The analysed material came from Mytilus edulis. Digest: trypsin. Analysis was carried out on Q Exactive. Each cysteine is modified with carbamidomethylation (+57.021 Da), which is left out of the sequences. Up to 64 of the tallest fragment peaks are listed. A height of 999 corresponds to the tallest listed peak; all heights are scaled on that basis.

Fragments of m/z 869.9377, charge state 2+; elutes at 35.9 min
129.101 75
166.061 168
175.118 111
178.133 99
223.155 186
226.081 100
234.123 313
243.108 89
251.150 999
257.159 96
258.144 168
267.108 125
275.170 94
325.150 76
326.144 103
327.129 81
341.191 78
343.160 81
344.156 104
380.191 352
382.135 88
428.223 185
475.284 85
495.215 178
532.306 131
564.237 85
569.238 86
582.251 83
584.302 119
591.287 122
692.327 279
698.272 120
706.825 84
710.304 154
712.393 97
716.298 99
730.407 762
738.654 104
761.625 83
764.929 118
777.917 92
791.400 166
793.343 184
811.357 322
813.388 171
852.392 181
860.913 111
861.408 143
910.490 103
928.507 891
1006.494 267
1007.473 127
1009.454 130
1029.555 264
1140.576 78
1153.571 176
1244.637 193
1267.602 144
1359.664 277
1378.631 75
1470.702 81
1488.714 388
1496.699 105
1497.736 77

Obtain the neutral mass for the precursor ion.
1737.861 Da [(m/z − 1.00728) × 2].

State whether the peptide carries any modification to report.
No modifications to list.

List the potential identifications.
LHEDSQTPTPTGSLQK (confident, 99%)

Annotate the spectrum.
275.170: y2 +QK, 475.284: y4 +SL, 532.306: y5 +G, 730.407: y7 +PT, 928.507: y9 +PT, 1029.555: y10 +T, 1244.637: y12 +SQ, 1359.664: y13 +D, 1488.714: y14 +E, 813.388: y15^2+ +H, 251.150: b2 +LH, 380.191: b3 +E, 495.215: b4 +D, 582.251: b5 +S, 710.304: b6 +Q, 811.357: b7 +T, 1009.454: b9 +PT, 129.101: y1-H2O, 257.159: y2-H2O, 258.144: y2-NH3, 712.393: y7-H2O, 910.490: y9-H2O, 1140.576: y11-NH3, 1470.702: y14-H2O, 564.237: b5-H2O, 793.343: b7-H2O, 223.155: a2, 860.913: parent-H2O^2+, 861.408: parent-NH3^2+, 267.108: int(HE), 343.160: int(PTGS), 382.135: int(HED), 584.302: int(PTGSLQ)